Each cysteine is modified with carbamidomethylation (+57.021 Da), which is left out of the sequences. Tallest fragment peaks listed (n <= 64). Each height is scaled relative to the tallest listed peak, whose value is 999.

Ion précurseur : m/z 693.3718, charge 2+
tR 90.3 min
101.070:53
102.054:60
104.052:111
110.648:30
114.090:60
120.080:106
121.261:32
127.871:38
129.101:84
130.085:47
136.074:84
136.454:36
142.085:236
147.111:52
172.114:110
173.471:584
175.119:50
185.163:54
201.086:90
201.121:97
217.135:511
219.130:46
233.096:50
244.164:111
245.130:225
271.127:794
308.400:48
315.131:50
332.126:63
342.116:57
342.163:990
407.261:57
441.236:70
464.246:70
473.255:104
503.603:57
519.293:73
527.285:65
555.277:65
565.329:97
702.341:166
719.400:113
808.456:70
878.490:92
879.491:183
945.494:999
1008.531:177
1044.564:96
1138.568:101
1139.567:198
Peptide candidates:
#1 (+42.01)-VEAVPESIQFPK (0.99)
PTMs: acetylation on the N-terminus | Chemical formula: C64H100N14O20 | Error: +3.8 ppm | From protein: isoleucine--tRNA ligase (ROHU_016585, A0A498NJ41) | Location: 2-13 | Order taken from the database: P5-E6, S7-I8, Q9-F10
Peak annotations: 101.070 -> Imm-Q | 102.054 -> Imm-E | 114.090 -> a(1) | 120.080 -> Imm-F | 129.101 -> y(1)-H2O | 130.085 -> y(1)-NH3 | 142.085 -> b(1) | 147.111 -> y(1) | 201.086 -> internal EA | 201.121 -> internal SI | 244.164 -> y(2) | 271.127 -> b(2) | 342.163 -> b(3) | 441.236 -> b(4) | 464.246 -> y(8)-H2O^2 | 473.255 -> y(8)^2 | 519.293 -> y(4) | 702.341 -> internal PESIQF | 719.400 -> y(6) | 945.494 -> y(8) | 1044.564 -> y(9)
Likely interfering peptide: MLMEAELGTFLK, charge 2, m/z 691.86; its peaks: 245.130 -> b(2) | 407.261 -> y(3) | 565.329 -> y(5) | 878.490 -> y(8) | 1138.568 -> y(10)

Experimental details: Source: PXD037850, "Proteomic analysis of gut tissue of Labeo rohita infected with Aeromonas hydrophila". The material is from Labeo rohita. Conditions of this sample: material: intestine tissue; treatment: vehicle (PBS injection); time: 48 hours post infection. Cleavage enzyme: trypsin. MS instrument: Orbitrap Fusion | fragmentation: HCD.